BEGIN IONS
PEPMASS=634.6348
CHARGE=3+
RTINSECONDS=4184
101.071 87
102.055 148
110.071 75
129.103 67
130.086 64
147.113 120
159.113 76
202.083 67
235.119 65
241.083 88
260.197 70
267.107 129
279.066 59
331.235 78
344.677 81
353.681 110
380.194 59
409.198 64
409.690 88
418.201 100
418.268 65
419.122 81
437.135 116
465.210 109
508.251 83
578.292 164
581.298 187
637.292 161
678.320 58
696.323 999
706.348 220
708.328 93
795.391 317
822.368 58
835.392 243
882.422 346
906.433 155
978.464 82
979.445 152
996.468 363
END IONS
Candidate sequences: {"TPHEIQEANSVDM[+31.9898]SALK": "strong"}
Modified residues: dioxidation on M13
Error: -0.6 ppm
Intensity explained: 90%
Cleavages seen: 13 of 16
Protein's organism: Saccharomyces cerevisiae
Observed mass: 1900.883 Da
Order not shown by the fragments: T1-E4
Ions assigned: [(147.113, "y1"), (260.197, "y2"), (331.235, "y3"), (418.268, "y4"), (581.298, "y5"), (696.323, "y6"), (795.391, "y7"), (882.422, "y8"), (996.468, "y9"), (465.210, "b4"), (578.292, "b5"), (706.348, "b6"), (353.681, "b6++"), (835.392, "b7"), (418.201, "b7++"), (906.433, "b8"), (129.103, "y1-H2O"), (130.086, "y1-NH3"), (678.320, "y6-H2O"), (978.464, "y9-H2O"), (979.445, "y9-NH3"), (344.677, "b6-H2O++"), (409.198, "b7-H2O++"), (409.690, "b7-NH3++"), (202.083, "int. NS"), (235.119, "int. PH"), (267.107, "int. HE"), (279.066, "int. DM[+31.9898]"), (380.194, "int. HEI"), (437.135, "int. DM[+31.9898]SA"), (508.251, "int. HEIQ"), (101.071, "Q immonium"), (102.055, "E immonium"), (110.071, "H immonium")]

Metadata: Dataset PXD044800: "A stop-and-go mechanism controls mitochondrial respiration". The material is from Saccharomyces cerevisiae. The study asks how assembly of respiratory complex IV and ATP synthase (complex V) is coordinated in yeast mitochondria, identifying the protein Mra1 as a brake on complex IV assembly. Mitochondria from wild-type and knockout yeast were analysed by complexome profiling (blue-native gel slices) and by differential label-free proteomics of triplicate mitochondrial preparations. Conditions of this sample: material: mitochondria. Proteins were digested with trypsin. The instrument was Orbitrap Exploris 480.